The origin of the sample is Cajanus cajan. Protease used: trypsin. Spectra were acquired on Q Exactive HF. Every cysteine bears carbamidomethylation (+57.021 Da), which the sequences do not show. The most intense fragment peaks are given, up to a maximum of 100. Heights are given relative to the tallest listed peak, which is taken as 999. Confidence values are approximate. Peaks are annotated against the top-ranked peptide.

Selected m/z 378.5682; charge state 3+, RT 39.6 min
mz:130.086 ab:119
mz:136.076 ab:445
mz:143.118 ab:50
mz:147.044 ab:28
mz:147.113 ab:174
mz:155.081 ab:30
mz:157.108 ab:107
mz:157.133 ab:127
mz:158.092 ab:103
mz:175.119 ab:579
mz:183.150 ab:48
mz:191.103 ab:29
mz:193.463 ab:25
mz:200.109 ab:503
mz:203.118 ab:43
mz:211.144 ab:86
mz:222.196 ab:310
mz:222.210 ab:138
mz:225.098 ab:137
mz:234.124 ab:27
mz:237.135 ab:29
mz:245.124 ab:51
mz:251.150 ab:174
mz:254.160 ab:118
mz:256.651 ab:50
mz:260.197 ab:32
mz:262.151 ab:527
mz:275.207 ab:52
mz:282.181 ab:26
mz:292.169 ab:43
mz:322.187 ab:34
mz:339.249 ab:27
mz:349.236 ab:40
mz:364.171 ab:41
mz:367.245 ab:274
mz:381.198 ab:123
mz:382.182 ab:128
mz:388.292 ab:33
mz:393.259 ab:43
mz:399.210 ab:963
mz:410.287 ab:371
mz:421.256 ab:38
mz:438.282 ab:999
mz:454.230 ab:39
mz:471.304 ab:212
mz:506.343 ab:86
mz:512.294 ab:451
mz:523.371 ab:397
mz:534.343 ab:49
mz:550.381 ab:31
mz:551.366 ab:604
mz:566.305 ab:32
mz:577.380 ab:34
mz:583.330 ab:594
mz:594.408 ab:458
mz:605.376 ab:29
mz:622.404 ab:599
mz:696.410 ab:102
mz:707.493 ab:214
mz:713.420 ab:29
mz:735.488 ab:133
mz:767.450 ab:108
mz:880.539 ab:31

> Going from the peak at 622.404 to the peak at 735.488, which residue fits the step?
The peaks are 113.084 apart, matching leucine or isoleucine (L/I) with residue mass 113.084.

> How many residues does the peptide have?
A total of 10 residues.

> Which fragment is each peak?
ion	m/z
b4	438.282
y3	399.210
b5	551.366
b6	622.404
y5	583.330
y1	175.119
y2	262.151
y3++	200.109
a6	594.408
y4	512.294
a5	523.371
a4	410.287
b3	367.245
a7	707.493
int. LH	251.150
int. HS	225.098
b7	735.488
y3-NH3	382.182
y3-H2O	381.198
b2	254.160
y7	767.450
y1-H2O	157.108
y1-NH3	158.092
y6	696.410
int. PL	211.144
y2-NH3	245.124
y4++	256.651
b5-NH3	534.343
int. PL-CO	183.150
y5++	292.169
b3-H2O	349.236
b4-NH3	421.256
int. ALH	322.187
y5-NH3	566.305
y8	880.539
y3-H2O++	191.103
b2-NH3	237.135
b6-NH3	605.376
a3	339.249
int. PLA	282.181

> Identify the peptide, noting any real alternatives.
RPLALALHSR
Conf.: 0.99

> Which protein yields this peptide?
serine O-acetyltransferase (KK1_002571, A0A151SNH7), residues 137 to 146.

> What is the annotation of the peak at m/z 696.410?
m/z 696.410 is y6: the last 6 residues (LALHSR), charge 1+.

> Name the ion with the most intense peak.
The signal at m/z 438.282 is annotated b4: the first 4 residues (RPLA), charge 1+.